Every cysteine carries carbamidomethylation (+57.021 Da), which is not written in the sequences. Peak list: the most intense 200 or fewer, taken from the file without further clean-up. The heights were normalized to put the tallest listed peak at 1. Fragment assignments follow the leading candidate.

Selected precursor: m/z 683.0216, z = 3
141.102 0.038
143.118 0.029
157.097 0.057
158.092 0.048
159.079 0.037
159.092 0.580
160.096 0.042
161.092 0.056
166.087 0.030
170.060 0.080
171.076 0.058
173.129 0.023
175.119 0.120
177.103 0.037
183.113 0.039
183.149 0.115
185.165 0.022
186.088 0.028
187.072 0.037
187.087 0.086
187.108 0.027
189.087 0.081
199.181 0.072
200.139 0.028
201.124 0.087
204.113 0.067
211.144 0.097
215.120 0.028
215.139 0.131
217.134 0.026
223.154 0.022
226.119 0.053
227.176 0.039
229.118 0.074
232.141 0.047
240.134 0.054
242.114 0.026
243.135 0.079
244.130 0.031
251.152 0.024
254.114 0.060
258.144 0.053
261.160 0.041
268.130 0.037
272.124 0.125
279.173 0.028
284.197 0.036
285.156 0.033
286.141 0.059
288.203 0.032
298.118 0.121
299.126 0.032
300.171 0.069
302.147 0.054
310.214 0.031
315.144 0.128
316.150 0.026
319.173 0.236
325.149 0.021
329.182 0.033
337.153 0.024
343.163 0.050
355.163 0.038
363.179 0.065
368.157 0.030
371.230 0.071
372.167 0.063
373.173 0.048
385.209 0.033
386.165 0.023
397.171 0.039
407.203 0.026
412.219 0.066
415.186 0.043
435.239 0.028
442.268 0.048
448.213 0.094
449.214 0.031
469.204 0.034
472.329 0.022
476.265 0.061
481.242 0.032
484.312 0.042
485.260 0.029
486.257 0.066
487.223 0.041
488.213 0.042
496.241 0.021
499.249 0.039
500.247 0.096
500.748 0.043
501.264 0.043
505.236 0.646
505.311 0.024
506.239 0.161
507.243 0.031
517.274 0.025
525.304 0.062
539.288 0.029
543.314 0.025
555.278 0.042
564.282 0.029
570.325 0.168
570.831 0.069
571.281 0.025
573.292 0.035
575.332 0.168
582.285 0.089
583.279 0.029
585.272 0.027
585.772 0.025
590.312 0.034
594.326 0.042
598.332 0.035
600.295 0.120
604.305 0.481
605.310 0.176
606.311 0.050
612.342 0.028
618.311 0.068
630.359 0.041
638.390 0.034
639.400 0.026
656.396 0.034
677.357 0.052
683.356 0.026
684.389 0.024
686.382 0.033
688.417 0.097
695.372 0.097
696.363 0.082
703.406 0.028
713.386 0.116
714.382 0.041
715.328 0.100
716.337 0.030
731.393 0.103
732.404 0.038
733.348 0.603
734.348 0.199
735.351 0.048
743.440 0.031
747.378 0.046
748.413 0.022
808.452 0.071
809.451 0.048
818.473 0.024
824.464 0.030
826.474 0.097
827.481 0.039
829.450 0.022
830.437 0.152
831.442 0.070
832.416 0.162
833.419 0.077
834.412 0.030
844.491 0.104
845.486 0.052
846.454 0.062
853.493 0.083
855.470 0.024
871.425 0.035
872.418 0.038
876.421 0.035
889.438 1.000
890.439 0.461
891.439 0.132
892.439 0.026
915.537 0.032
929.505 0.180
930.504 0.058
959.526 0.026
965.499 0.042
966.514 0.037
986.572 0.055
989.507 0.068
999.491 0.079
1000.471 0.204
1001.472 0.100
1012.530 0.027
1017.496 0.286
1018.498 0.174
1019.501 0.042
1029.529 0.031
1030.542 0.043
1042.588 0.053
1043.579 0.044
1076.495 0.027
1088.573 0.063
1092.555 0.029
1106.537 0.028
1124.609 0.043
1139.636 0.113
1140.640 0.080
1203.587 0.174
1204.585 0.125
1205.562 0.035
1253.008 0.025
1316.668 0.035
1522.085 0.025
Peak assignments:
- internal GV, 157.097
- y1-NH3, 158.092
- imm(W), 159.092
- imm(W) isotope, 160.096
- a2, 161.092
- b2-H2O, 171.076
- y1, 175.119
- internal QG, 186.088
- internal GE, 187.072
- b2, 189.087
- internal LL-CO, 199.181
- internal VE-CO, 201.124
- internal LL, 227.176
- internal VE, 229.118
- y2, 232.141
- internal SGL-H2O, 240.134
- internal SGL, 258.144
- internal GVE-H2O, 268.130
- b3-H2O, 272.124
- internal GLL, 284.197
- internal QGV, 285.156
- internal GVE, 286.141
- internal LW, 300.171
- y3-NH3, 302.147
- internal WQ, 315.144
- internal WQ isotope, 316.150
- y3, 319.173
- internal ASGL, 329.182
- b4-H2O, 343.163
- internal SGLL, 371.230
- internal WQG, 372.167
- internal VGES, 373.173
- internal GVEV, 385.209
- internal EVGE, 415.186
- y4, 448.213
- y4 isotope, 449.214
- y5-NH3, 488.213
- y10-H2O 2+, 500.247
- y10-H2O 2+ isotope, 500.748
- y5, 505.236
- y5 isotope, 506.239
- y5 2nd isotope, 507.243
- a7, 590.312
- b7-H2O, 600.295
- y6, 604.305
- y6 isotope, 605.310
- y6 2nd isotope, 606.311
- b7, 618.311
- b8-H2O, 713.386
- b8, 731.393
- y7, 733.348
- y7 isotope, 734.348
- y7 2nd isotope, 735.351
- b9-H2O, 826.474
- b9-H2O isotope, 827.481
- y8, 832.416
- y8 isotope, 833.419
- y9-H2O, 871.425
- y9-NH3, 872.418
- y9, 889.438
- y9 isotope, 890.439
- y9 2nd isotope, 891.439
- y9 3rd isotope, 892.439
- y10-H2O, 999.491
- y10-NH3, 1000.471
- y10-NH3 isotope, 1001.472
- y10, 1017.496
- y10 isotope, 1018.498
- y10 2nd isotope, 1019.501
- y12, 1316.668
Peptide matches:
1) TSTASGLLLWQGVEVGESGR (99%)
Modified residues: none
Elemental formula: C88H143N25O31
Precursor mass error: +2.3 ppm
Precursor neutral mass: 2046.043 Da

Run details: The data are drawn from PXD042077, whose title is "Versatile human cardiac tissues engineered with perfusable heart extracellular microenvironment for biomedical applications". In terms of species, the sample is from Sus scrofa domesticus. Recorded for this sample: material: decellularized heart extracellular matrix hydrogel. Cleaved with trypsin. Note that the data were acquired on Q Exactive HF with HCD fragmentation.